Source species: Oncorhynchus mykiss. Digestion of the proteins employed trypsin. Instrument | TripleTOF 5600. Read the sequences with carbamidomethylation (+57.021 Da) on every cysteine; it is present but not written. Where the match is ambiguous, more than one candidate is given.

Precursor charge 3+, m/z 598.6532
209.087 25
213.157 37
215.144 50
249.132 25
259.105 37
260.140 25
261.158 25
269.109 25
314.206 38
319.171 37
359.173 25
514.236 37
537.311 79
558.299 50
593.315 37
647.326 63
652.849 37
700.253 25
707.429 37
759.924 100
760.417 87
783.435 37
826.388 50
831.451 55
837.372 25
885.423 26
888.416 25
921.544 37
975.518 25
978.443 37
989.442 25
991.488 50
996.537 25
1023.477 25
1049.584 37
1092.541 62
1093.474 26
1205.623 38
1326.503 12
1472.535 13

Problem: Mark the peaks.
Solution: 259.105 -> b2-NH3 | 314.206 -> int TIV | 359.173 -> b3-H2O | 647.326 -> y5 | 652.849 -> y11 2+ | 759.924 -> y13 2+ | 760.417 -> y6 | 831.451 -> y7 | 991.488 -> y8 | 1092.541 -> y9 | 1205.623 -> y10

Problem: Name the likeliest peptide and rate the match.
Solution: FQTIVITCALEDQKK, 0.99

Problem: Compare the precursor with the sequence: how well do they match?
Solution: With a calculated m/z of 598.6537, the error comes to -0.9 ppm.

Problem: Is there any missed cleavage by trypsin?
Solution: Yes, 1; the enzyme did not cut after K14.

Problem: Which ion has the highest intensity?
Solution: The identity of the m/z 759.924 peak is y13 2+: the last 13 residues (TIVITCALEDQKK), charge 2+.